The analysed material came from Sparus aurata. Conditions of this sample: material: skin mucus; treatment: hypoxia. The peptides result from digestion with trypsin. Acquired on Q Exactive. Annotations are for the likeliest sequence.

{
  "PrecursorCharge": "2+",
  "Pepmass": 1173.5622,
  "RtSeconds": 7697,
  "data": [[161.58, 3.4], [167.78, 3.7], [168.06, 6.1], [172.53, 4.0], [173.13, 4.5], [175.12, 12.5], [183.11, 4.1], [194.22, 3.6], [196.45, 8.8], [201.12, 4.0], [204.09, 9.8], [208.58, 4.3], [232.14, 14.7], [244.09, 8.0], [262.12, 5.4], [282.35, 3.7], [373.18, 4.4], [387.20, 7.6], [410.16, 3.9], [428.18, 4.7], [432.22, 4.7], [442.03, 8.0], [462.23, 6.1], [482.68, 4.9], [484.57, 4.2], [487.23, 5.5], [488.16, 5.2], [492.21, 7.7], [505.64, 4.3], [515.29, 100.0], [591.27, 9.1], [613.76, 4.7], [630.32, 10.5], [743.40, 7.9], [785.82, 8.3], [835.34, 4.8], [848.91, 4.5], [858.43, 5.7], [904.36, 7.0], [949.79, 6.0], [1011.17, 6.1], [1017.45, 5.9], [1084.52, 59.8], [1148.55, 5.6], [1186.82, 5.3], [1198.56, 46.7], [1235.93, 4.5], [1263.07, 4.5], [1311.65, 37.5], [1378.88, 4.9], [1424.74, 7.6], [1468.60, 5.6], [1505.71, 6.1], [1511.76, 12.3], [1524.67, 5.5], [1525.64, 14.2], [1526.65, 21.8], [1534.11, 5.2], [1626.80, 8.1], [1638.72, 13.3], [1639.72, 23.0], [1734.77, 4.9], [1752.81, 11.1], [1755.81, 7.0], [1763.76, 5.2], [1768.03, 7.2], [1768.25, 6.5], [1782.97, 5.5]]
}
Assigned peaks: 173.13 is a2, 175.12 is y1, 183.11 is b2-18, 201.12 is b2, 232.14 is y2, 244.09 is int NE, 262.12 is int FN, 462.23 is b4, 488.16 is int NEED, 492.21 is int TFNE, 515.29 is y5, 591.27 is b5, 630.32 is y6, 743.40 is y7, 835.34 is b7, 858.43 is y8, 904.36 is b8-18, 1017.45 is b9-18, 1084.52 is y10, 1148.55 is b10, 1198.56 is y11, 1311.65 is y12, 1424.74 is y13, 1511.76 is y14, 1626.80 is y15, 1755.81 is y16
Rank 1: VTFNEEDSIINPEDIDPSVGR [very strong, 99%]
Monoisotopic mass: 2345.1023 Da
Precursor error: +3.2 ppm
Intensity explained: 59%
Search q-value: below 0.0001
From protein: Nuclear inhibitor of protein phosphatase 1 (PPP1R8, A0A671WS03)
Order taken from the database: V1-T2, F3-N4, P12-E13, P17-V19